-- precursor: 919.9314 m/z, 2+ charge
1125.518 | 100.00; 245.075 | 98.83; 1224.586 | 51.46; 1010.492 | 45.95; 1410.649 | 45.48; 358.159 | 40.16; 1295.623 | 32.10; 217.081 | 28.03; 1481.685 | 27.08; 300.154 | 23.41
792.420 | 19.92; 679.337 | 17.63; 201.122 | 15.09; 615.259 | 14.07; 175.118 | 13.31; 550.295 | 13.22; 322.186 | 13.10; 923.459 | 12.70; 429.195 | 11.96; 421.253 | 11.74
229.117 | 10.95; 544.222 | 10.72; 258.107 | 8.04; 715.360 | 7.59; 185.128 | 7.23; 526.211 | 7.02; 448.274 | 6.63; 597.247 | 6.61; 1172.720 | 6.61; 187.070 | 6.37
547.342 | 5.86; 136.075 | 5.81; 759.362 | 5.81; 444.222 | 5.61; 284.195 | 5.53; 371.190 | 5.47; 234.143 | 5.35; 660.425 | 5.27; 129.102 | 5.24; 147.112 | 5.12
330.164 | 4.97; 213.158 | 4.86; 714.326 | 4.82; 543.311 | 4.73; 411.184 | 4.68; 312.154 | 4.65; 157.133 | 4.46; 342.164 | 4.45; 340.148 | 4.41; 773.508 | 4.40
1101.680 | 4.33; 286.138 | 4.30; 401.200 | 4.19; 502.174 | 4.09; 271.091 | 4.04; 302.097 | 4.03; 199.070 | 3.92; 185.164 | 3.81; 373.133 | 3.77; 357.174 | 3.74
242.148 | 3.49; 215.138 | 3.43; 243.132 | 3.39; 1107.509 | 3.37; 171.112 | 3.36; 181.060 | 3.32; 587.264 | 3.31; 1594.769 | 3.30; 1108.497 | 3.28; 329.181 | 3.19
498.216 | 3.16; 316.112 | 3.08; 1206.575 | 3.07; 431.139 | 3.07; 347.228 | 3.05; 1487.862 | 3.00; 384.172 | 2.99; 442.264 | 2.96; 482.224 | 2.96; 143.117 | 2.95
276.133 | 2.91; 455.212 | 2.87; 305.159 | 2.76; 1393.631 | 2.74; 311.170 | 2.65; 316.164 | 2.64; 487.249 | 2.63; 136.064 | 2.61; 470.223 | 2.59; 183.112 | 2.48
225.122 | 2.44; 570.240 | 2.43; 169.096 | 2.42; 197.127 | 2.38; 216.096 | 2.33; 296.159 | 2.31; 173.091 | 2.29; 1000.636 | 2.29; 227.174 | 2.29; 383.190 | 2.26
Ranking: {"DELADAVDSMIEEVFR": 0.99}
Calculated monoisotopic mass: 1837.8404 Da
Protein's organism: Sparus aurata
What each peak is:
175.12 → y1
322.19 → y2
421.25 → y3
550.30 → y4
679.34 → y5
792.42 → y6
923.46 → y7
1010.49 → y8
1125.52 → y9
1224.59 → y10
1295.62 → y11
1410.65 → y12
1481.69 → y13
1594.77 → y14
245.08 → b2
358.16 → b3
429.20 → b4
544.22 → b5
615.26 → b6
714.33 → b7
305.16 → y2-NH3
1107.51 → y9-H2O
1108.50 → y9-NH3
1206.58 → y10-H2O
1393.63 → y12-NH3
340.15 → b3-H2O
411.18 → b4-H2O
526.21 → b5-H2O
597.25 → b6-H2O
217.08 → a2
330.16 → a3
587.26 → a6
143.12 → internal-AV-CO
157.13 → internal-LA-CO
171.11 → internal-AV
185.13 → internal-LA
187.07 → internal-AD
215.14 → internal-EL-CO
225.12 → internal-EL-H2O
243.13 → internal-EL
258.11 → internal-ADA
286.14 → internal-DAV
357.17 → internal-ADAV
371.19 → internal-LADA
Likely also present: DIATSNLPAFQLSDIATNLLIVTLSK/3 at m/z 920.18, with y1 147.11, b2 229.12, y2 234.14, b3 300.15, y3 347.23, b4 401.20, y4 448.27, y5 547.34, y6 660.43, b7 715.36, y7 773.51, y9 1000.64, y10 1101.68, y11 1172.72, y14 1487.86

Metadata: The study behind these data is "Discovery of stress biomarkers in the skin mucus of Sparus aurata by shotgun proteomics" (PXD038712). The sample analysed here came from Sparus aurata. Sample conditions: material: skin mucus; treatment: hypoxia. The peptides result from digestion with trypsin. The spectra were recorded on Q Exactive.